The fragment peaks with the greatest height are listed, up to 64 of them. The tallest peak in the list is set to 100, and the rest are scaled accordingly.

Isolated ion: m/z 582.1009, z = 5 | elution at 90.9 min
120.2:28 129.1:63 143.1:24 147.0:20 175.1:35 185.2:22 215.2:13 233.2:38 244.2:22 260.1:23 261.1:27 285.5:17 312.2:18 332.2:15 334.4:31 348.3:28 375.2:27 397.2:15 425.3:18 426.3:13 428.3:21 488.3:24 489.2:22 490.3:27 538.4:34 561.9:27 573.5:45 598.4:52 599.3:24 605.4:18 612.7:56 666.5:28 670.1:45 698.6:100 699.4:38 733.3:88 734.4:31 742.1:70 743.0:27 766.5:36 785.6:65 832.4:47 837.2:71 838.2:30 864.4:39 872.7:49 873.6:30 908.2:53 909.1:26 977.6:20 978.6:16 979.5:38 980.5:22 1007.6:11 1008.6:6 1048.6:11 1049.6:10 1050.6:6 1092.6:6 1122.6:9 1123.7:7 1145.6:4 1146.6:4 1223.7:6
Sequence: VKFDDGAVFLAACSSGDTDEVLKLLHR
P(correct): 98%
Modified residues: none; Chemical formula: C128H204N34O41S; Calculated monoisotopic mass: 2905.4644 Da; Explained intensity: 53%; Protein's organism: Mus musculus; Measured neutral mass: 2905.468 Da; Stretches of unproven order: V1-F3, G6-A7, G16-D17, E20-L22
Matched peaks: 120.2 (immonium F) | 175.1 (y1) | 312.2 (y2) | 375.2 (b3) | 425.3 (y3) | 490.3 (b4) | 538.4 (y4) | 561.9 (y9^2) | 605.4 (b5) | 612.7 (y10^2) | 666.5 (y5) | 698.6 (y12^2) | 733.3 (b7) | 734.4 (b7 isotope) | 742.1 (y13^2) | 785.6 (y14^2) | 832.4 (b8) | 837.2 (y15^2) | 872.7 (y16^2) | 908.2 (y17^2) | 979.5 (b9) | 980.5 (b9 isotope) | 1007.6 (y8) | 1008.6 (y8 isotope) | 1092.6 (b10) | 1122.6 (y9) | 1123.7 (y9 isotope) | 1145.6 (b11-H2O) | 1223.7 (y10)

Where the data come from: The sample analysed here came from Mus musculus. Recorded for this sample: strain: TX1072 female embryonic stem cell line or derived clone; material: embryonic stem cell nuclear extract; extract: anti-FLAG immunoprecipitation, on-bead digest. For digestion, trypsin was used. Setup: Orbitrap Fusion, HCD. Fragments were measured at unit resolution, so match them within 0.5 m/z.